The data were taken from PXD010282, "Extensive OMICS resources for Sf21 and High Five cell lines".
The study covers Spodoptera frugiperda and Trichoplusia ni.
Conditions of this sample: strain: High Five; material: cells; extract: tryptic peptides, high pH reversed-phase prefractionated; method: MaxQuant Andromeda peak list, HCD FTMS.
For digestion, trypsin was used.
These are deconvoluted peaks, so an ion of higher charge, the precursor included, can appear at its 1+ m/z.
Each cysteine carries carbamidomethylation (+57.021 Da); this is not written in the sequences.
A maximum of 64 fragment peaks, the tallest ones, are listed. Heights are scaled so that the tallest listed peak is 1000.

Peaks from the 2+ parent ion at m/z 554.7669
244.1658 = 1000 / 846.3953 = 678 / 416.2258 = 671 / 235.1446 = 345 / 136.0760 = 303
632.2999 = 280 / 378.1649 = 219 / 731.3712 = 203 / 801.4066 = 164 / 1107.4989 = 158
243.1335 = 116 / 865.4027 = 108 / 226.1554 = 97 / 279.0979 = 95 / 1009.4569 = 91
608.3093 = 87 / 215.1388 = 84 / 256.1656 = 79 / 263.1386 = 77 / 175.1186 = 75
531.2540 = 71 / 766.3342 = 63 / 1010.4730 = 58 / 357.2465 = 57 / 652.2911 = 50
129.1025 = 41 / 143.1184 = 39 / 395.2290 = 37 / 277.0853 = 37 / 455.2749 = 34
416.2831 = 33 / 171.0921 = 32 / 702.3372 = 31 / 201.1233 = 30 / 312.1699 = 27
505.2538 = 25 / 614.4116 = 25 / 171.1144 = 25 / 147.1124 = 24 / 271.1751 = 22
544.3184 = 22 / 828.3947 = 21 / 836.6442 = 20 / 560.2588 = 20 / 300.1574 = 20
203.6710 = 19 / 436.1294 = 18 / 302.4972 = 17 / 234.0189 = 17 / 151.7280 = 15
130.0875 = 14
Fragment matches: 175.1186 y1 +R | 416.2258 y4 +PSG | 531.2540 y5 +D | 632.2999 y6 +T | 731.3712 y7 +V | 846.3953 y8 +D | 1009.4569 y9 +Y | 263.1386 b2 +VY | 378.1649 b3 +D | 235.1446 a2 | 201.1233 int. VT | 279.0979 int. YD | 136.0760 immonium Y
Possible identities:
  VYDVTDPSGR, 0.99
Mods: none | Elemental formula: C47H73N13O18 | Monoisotopic mass: 1107.5197 Da | Error: -0.4 ppm | Explained intensity: 53% | From protein: Condensin complex subunit 3 (LOC113502750, A0A7E5WHQ5) | Location: 414-423